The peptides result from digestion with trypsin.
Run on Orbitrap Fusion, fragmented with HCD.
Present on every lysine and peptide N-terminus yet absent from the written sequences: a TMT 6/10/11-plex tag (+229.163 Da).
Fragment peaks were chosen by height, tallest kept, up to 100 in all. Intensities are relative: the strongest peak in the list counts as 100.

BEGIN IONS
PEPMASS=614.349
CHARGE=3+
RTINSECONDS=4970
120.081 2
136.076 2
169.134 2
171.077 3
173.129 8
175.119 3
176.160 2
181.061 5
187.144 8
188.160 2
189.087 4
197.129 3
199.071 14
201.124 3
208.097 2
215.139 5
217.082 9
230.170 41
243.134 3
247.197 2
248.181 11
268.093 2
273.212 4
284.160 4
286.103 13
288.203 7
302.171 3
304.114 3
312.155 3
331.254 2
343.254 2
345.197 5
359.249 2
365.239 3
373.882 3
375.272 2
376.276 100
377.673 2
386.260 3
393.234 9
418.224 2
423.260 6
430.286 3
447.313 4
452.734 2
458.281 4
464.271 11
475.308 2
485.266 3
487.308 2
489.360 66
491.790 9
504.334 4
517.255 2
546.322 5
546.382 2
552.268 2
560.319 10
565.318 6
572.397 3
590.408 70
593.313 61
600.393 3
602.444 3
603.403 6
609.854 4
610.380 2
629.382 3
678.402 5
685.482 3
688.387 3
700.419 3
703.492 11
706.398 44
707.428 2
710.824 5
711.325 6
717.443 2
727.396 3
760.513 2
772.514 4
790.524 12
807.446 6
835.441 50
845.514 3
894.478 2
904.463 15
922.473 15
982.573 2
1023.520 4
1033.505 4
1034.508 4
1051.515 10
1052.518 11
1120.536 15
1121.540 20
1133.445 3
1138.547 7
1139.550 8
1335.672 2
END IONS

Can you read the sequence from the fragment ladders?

The precursor, m/z 614.349 with charge state 3+, has neutral mass 1840.025 Da.

y-ion ladder, read starting at the C-terminus, from H2O plus a proton (19.018):
y1 376.276: +357.258 = K(+229.16)
y2 489.360: +113.084 = L/I
y3 590.408: +101.048 = T
y4 703.492: +113.084 = L/I
y5 790.524: +87.032 = S
Remaining mass between the last y ion and MH+: 1050.51 = an unresolved gap

The b series is read from the N-terminus and starts from a proton (1.007):
b1 393.234: +392.227 = Y with the terminal +229.16
b2 464.271: +71.037 = A
b3 593.313: +129.042 = E
b4 706.398: +113.085 = L/I
b5 835.441: +129.043 = E
b6 922.473: +87.032 = S
b7 1051.515: +129.042 = E
b8 1138.547: +87.032 = S

Peptide matched to the spectrum: YAELESESLTLK, computed mass 1840.024 Da. The mass differences alone cannot distinguish L from I.

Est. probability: 99%
Marked peaks:
136.076,Y immonium
173.129,SL-CO internal
187.144,LT-CO internal
189.087,ES-CO internal
197.129,LT-H2O internal
199.071,ES-H2O internal
201.124,SL internal
215.139,LT internal
217.082,ES internal
230.170,intact tag
243.134,EL internal
284.160,SLT-H2O internal
286.103,SES-H2O internal
302.171,SLT internal
304.114,SES internal
359.249,y1-NH3+
365.239,a1+
376.276,y1+
393.234,b1+
464.271,b2+
489.360,y2+
565.318,a3+
572.397,y3-H2O+
590.408,y3+
593.313,b3+
678.402,a4+
685.482,y4-H2O+
688.387,b4-H2O+
703.492,y4+
706.398,b4+
772.514,y5-H2O+
790.524,y5+
807.446,a5+
835.441,b5+
894.478,a6+
904.463,b6-H2O+
922.473,b6+
1023.520,a7+
1033.505,b7-H2O+
1034.508,b7-H2O+ isotope
1051.515,b7+
1052.518,b7+ isotope
1120.536,b8-H2O+
1121.540,b8-H2O+ isotope
1138.547,b8+
1139.550,b8+ isotope